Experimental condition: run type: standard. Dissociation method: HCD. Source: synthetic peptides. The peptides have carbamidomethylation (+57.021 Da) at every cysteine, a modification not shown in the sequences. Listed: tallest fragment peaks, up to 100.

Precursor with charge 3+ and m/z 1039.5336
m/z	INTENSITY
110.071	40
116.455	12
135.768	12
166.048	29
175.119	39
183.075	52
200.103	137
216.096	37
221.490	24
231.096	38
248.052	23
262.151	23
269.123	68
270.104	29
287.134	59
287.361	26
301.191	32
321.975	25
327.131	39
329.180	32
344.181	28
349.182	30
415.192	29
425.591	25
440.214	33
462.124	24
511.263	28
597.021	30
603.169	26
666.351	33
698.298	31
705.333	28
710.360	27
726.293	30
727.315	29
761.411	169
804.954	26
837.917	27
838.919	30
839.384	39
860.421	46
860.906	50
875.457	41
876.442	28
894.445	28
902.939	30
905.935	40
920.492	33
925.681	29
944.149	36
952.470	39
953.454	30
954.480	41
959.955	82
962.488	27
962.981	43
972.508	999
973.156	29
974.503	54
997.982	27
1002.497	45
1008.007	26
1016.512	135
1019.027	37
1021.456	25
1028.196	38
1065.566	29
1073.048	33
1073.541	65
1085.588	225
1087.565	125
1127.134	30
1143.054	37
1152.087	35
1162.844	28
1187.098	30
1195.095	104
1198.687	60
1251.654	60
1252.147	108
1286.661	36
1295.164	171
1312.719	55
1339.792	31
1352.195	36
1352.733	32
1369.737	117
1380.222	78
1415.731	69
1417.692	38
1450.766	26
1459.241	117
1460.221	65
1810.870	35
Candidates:
1. AQSAGLSISQHLLSGCHGNIIPNPTTLSSR [99%]
Chemical formula: C131H218N42O44S | Theoretical neutral mass: 3115.5833 Da | Precursor mass error: -1.4 ppm | Cleavages seen: 22 of 29 | Observed mass: 3115.579 Da
Peak annotations: 972.508 = y9, 1085.588 = y10, 1295.164 = y24++, 761.411 = y7, 200.103 = b2, 1016.512 = b20++, 1087.565 = y20++, 1369.737 = y13, 1459.241 = y28++, 1252.147 = y23++ isotope, 1195.095 = y22++, 959.955 = b19++, 1380.222 = y26++, 1415.731 = y27++, 269.123 = b3-H2O, 1073.541 = b21++ isotope, 1251.654 = y23++, 1198.687 = y11, 287.134 = b3, 1312.719 = y12, 183.075 = b2-NH3, 962.981 = y18++ isotope, 875.457 = y8, 110.071 = immonium H, 905.935 = y17++, 175.119 = y1, 1019.027 = y19++, 1143.054 = y21-NH3++, 216.096 = internal QS, 1286.661 = y24-NH3++, 1810.870 = y17, 1073.048 = b21++, 329.180 = internal ISQ, 1352.733 = y13-NH3, 349.182 = y3, 902.939 = b18++, 270.104 = b3-NH3, 415.192 = b5, 962.488 = y18++, 1450.766 = b15, 1008.007 = b20-NH3++, 262.151 = y2